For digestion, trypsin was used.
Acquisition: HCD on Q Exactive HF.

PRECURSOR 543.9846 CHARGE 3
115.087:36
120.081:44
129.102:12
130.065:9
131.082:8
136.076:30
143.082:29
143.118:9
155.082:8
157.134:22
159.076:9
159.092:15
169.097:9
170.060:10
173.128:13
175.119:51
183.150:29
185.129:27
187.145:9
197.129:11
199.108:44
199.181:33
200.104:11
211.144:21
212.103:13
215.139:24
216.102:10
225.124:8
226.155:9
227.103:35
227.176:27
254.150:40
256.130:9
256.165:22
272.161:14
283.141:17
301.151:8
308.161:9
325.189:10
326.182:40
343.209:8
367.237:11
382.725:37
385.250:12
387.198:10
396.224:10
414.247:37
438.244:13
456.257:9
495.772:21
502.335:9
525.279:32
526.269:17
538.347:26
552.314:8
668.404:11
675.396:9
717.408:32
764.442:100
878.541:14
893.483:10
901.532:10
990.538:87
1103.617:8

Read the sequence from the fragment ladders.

Precursor m/z = 543.9846, charge = 3+, neutral mass = 1628.932 Da.

Take water plus a proton (19.018) as the start and read the y series from the C-terminus:
y1 175.119: +156.101 = R
y 538.347: +363.228 = an open gap
y 764.442: +226.095 = tentatively E + P, order unknown
y 893.483: +129.041 = E
y 990.538: +97.055 = P
y 1103.617: +113.079 = L/I
Gap from the last y ion to MH+: 526.32 = an open gap

b ladder, starting at 1.007 for a proton, read from the N-terminus:
b2 143.082: +142.075 = a mass that would fit A + A
b3 200.104: +57.022 = G
b4 301.151: +101.047 = T

Between the cleavages of b 301.151 and y 1103.617, by the precursor mass: 226.18 = a mass that would fit L/I + L/I

So far the sequence reads [142.075 Da]GT[226.18 Da]LPE[226.095 Da][363.228 Da]R, with masses in place of the unread parts. I and L are not distinguished.

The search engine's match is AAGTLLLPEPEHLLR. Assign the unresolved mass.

The gap of 142.075 is AA, calculated 142.074.
The gap of 226.18 is LL, calculated 226.168.
The gap of 226.095 is PE, calculated 226.095.
The gap of 363.228 is HLL, calculated 363.227.
Total: 1628.925 Da calculated, 1628.932 Da from the precursor.

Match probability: 99%
Peaks accounted for: [(115.087, "a(2)"), (143.082, "b(2)"), (175.119, "y(1)"), (200.104, "b(3)"), (254.150, "internal-GTL-H2O"), (272.161, "internal-GTL"), (283.141, "b(4)-H2O"), (301.151, "b(4)"), (382.725, "y(6)++"), (396.224, "b(5)-H2O"), (438.244, "y(7)-H2O++"), (495.772, "y(8)++"), (538.347, "y(4)"), (552.314, "y(9)++"), (764.442, "y(6)"), (893.483, "y(7)"), (990.538, "y(8)"), (1103.617, "y(9)")]